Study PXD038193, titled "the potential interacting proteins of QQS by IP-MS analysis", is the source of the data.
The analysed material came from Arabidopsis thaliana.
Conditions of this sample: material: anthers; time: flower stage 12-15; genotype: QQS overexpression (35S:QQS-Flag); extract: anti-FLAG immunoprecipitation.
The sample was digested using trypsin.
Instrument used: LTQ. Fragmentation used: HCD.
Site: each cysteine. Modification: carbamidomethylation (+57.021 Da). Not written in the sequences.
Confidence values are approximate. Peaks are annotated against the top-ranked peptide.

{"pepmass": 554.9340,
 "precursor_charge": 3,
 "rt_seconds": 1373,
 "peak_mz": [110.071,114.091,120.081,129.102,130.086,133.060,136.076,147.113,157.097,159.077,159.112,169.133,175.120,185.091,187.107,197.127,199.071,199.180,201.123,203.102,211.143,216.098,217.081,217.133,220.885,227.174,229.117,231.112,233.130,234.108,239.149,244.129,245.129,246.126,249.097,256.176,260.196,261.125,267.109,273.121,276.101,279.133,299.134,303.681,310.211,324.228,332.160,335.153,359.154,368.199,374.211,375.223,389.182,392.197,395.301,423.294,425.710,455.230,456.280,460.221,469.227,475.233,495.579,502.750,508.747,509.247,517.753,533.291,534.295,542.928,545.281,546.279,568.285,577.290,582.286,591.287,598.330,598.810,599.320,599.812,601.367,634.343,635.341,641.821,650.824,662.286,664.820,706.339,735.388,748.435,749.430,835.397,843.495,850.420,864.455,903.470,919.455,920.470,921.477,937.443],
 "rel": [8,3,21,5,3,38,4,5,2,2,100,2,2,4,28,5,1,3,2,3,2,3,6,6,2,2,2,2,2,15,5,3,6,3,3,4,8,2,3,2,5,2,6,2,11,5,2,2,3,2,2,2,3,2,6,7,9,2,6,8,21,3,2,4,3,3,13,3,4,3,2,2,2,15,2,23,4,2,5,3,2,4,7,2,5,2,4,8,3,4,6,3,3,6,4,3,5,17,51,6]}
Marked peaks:
133.060	y1 +N
234.108	y2 +T
335.153	y3 +T
256.176	b2 +VR
598.330	b6
735.388	b7 +H
368.199	b7(2+)
850.420	b8 +D
425.710	b8(2+)
937.443	b9 +S
469.227	b9(2+)
517.753	b10(2+) +P
591.287	b11(2+) +F
664.820	b12(2+) +F
216.098	y2-18
217.081	y2-17
239.149	b2-17
120.081	b2-17(2+)
460.221	b9-18(2+)
508.747	b10-18(2+)
582.286	b11-18(2+)
706.339	b13-18(2+)
332.160	int. SPF
392.197	int. PFF
110.071	immonium H
509.247	b10-18(2+)+i
Candidate: VRPSSAHDSPFFTTN (confidence 0.99)
Calculated monoisotopic mass: 1661.7798 Da
Precursor error: +0.2 ppm
Backbone bonds with an ion: 10 of 14
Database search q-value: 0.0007
Observed mass: 1661.780 Da
Termini: one end was not made by the enzyme
Residues the ladder does not order: V1-R2, P3-A6